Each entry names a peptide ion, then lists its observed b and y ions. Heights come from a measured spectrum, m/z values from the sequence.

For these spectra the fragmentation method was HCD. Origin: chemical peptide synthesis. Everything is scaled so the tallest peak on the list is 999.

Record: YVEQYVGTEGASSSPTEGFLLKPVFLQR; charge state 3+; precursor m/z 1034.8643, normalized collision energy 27
[
175.119=22 y1;
263.139=132 b2;
392.182=77 b3;
416.262=22 y3;
520.240=176 b4;
563.330=22 y4;
683.304=198 b5;
759.451=296 y6;
782.372=121 b6;
822.977=110 y14²⁺;
839.393=22 b7;
866.493=66 y15²⁺;
887.546=99 y7;
910.009=77 y16²⁺;
940.441=22 b8;
953.525=198 y17²⁺;
989.044=88 y18²⁺;
1000.630=44 y8;
1017.555=417 y19²⁺;
1069.484=33 b9;
1082.076=209 y20²⁺;
1113.714=33 y9;
1132.600=176 y21²⁺;
1161.110=999 y22²⁺;
1210.645=450 y23²⁺;
1292.176=209 y24²⁺;
1317.804=55 y11;
1356.206=55 y25²⁺;
1420.727=55 y26²⁺;
1644.947=55 y14
]

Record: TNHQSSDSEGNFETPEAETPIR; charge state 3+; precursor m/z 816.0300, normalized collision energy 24
[
175.119=20 y1;
353.157=20 b3;
385.256=80 y3;
456.743=579 y8²⁺;
481.215=40 b4;
486.303=100 y4;
493.694=20 b9²⁺;
507.267=210 y9²⁺;
522.205=20 b10²⁺;
568.247=20 b5;
579.226=130 b11²⁺;
615.346=70 y5;
645.322=20 y11²⁺;
652.761=230 b12²⁺;
655.279=20 b6;
686.383=120 y6;
717.282=140 b13²⁺;
767.806=210 b14²⁺;
770.306=50 b7;
815.426=290 y7;
857.338=30 b8;
912.479=999 y8;
916.372=10 b17²⁺;
986.381=70 b9;
1013.526=330 y9;
1043.402=50 b10;
1142.569=180 y10;
1157.445=140 b11;
1289.637=40 y11;
1304.514=50 b12;
1433.556=60 b13;
1534.604=90 b14
]

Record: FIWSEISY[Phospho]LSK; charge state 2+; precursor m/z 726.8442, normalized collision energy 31
[
147.113=70 y1;
234.145=90 y2;
261.160=330 b2;
347.229=100 y3;
447.239=90 b3;
534.271=60 b4;
590.259=150 y4;
596.768=100 y9²⁺;
663.314=20 b5;
677.291=589 y5;
790.375=519 y6;
919.417=310 y7;
1006.449=929 y8;
1192.529=999 y9;
1305.613=20 y10
]

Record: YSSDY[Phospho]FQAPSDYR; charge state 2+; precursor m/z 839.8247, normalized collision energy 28
[
175.119=40 y1;
251.103=80 b2;
338.182=280 y2;
453.162=40 b4;
540.241=40 y4;
637.294=999 y5;
696.191=70 b5;
708.331=519 y6;
836.390=240 y7;
843.260=60 b6;
971.318=50 b7;
983.458=270 y8;
1042.355=80 b8;
1226.488=100 y9;
1341.515=100 y10;
1428.547=110 y11;
1515.579=20 y12
]

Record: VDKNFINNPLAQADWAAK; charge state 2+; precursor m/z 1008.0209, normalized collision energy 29
[
147.113=104 y1;
218.150=208 y2;
289.187=229 y3;
343.198=83 b3;
457.241=250 b4;
475.266=395 y4;
590.293=166 y5;
604.309=291 b5;
661.330=291 y6;
717.393=312 b6;
770.891=21 b14²⁺;
789.389=250 y7;
831.436=146 b7;
860.426=291 y8;
899.450=42 b16²⁺;
900.973=333 y16²⁺;
945.479=250 b8;
958.487=83 y17²⁺;
973.510=104 y9;
1070.563=999 y10;
1155.616=62 b10;
1184.606=333 y11;
1226.653=104 b11;
1298.649=562 y12;
1354.711=42 b12;
1411.733=312 y13;
1425.749=42 b13;
1540.775=125 b14;
1558.801=146 y14;
1672.844=104 y15;
1797.892=21 b16
]

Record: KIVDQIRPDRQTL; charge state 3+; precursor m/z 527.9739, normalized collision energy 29
[
242.186=26 b2;
456.282=26 b4;
517.309=52 y4;
533.306=13 b9²⁺;
563.820=182 y9²⁺;
621.333=143 y10²⁺;
670.868=999 y11²⁺;
727.410=753 y12²⁺;
729.389=26 y6
]

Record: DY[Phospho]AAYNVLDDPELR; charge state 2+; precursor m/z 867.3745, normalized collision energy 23
[
175.119=70 y1;
288.203=60 y2;
359.064=290 b2;
430.101=509 b3;
501.138=589 b4;
514.298=519 y4;
629.325=260 y5;
664.201=200 b5;
744.352=490 y6;
778.244=140 b6;
857.436=999 y7;
877.313=410 b7;
956.505=300 y8;
990.397=80 b8;
1070.548=639 y9;
1233.611=400 y10;
1304.648=130 y11
]

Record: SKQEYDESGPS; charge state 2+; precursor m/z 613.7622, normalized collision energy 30
[
203.103=999 y2;
216.134=110 b2;
260.124=270 y3;
344.193=60 b3;
347.156=130 y4;
473.235=90 b4;
476.199=30 y5;
561.241=10 b10²⁺;
591.226=40 y6;
636.299=90 b5;
751.326=70 b6;
754.289=30 y7;
880.368=60 b7;
967.400=60 b8;
1011.390=10 y9;
1024.422=200 b9
]

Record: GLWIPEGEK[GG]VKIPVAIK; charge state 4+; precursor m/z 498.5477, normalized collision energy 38
[
147.113=619 y1;
171.113=310 b2;
260.197=370 y2;
264.181=130 y5²⁺;
331.234=400 y3;
357.192=370 b3;
430.302=110 y4;
470.276=60 b4;
507.971=460 y13³⁺;
527.355=999 y5;
555.374=110 y9²⁺;
567.329=40 b5;
619.895=80 y10²⁺;
640.439=220 y6;
648.406=519 y11²⁺;
712.927=300 y12²⁺;
761.454=869 y13²⁺;
768.534=220 y7;
867.603=120 y8;
1109.740=60 y9;
1295.805=50 y11
]